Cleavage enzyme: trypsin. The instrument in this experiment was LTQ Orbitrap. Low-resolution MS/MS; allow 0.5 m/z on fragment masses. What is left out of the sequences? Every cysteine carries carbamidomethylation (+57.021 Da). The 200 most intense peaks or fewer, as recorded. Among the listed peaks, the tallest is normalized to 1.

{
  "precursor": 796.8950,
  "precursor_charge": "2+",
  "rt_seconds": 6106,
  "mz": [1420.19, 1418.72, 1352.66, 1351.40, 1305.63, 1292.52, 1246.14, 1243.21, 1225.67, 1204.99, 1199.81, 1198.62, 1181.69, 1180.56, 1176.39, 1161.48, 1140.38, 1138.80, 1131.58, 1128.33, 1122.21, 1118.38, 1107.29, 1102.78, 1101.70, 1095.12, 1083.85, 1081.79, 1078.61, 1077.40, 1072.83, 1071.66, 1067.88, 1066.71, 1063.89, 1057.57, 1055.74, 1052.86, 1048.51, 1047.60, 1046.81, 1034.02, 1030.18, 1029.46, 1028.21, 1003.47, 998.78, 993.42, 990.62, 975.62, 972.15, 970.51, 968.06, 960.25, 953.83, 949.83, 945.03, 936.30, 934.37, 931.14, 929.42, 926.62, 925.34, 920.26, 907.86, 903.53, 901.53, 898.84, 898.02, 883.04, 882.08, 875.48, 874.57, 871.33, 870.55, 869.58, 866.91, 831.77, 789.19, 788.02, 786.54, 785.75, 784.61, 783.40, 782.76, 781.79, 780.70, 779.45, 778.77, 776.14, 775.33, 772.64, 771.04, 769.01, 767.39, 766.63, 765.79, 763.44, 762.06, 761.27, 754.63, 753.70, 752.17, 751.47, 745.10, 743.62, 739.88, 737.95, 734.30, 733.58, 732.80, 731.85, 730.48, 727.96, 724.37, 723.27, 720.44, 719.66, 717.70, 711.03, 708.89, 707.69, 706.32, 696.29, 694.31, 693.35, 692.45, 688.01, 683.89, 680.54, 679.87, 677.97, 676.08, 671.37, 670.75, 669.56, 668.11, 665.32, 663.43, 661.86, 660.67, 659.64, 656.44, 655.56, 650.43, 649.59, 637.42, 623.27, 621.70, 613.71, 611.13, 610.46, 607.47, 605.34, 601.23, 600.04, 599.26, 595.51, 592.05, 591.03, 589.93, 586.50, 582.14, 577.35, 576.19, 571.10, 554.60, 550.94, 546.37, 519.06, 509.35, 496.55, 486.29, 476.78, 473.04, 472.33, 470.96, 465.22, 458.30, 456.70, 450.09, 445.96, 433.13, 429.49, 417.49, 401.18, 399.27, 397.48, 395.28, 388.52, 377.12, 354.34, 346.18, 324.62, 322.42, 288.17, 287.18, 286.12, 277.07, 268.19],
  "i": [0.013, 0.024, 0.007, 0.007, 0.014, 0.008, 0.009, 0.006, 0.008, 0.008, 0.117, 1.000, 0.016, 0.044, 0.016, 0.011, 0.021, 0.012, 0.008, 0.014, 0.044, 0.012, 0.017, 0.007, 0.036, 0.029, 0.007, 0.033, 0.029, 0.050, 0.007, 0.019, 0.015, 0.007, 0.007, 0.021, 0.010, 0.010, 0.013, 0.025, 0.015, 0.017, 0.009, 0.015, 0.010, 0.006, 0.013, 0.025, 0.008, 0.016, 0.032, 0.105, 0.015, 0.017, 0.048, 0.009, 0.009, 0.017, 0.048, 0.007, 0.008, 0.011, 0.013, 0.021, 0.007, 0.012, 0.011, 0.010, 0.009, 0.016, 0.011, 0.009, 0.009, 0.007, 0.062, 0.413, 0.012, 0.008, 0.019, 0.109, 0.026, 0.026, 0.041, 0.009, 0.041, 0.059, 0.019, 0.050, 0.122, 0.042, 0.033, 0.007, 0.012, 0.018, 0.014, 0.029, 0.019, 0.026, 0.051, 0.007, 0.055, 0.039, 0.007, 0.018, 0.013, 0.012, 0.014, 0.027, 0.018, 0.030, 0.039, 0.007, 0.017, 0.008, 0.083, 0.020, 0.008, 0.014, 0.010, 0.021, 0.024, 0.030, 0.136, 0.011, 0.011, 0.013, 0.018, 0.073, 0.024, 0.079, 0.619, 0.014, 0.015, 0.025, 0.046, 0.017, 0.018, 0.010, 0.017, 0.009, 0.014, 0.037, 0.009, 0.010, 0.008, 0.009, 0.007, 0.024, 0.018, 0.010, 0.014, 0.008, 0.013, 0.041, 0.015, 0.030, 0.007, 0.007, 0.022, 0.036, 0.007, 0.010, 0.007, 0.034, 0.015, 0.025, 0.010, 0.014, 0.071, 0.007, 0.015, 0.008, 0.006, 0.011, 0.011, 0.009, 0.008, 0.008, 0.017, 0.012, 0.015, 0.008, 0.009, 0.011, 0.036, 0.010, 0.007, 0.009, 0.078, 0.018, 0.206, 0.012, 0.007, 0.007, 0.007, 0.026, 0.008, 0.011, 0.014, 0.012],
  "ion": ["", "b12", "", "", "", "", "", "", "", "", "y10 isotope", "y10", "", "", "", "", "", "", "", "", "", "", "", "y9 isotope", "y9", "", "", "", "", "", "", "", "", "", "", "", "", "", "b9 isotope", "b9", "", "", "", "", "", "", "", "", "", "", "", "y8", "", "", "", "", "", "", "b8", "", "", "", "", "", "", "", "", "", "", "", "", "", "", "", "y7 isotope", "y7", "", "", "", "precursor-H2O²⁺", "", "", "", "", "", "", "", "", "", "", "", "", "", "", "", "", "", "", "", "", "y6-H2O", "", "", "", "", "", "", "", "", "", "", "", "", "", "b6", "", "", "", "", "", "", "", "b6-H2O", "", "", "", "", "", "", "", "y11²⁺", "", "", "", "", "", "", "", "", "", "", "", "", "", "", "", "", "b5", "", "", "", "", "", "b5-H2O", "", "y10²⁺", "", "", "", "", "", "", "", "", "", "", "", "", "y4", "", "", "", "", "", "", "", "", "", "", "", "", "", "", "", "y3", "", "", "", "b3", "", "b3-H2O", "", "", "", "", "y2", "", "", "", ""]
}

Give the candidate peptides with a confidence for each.
- FSCPMTPLLEELR | 0.99

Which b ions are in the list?
b3, b5, b6, b8, b9 and b12.

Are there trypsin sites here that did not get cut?
Missed sites: 0.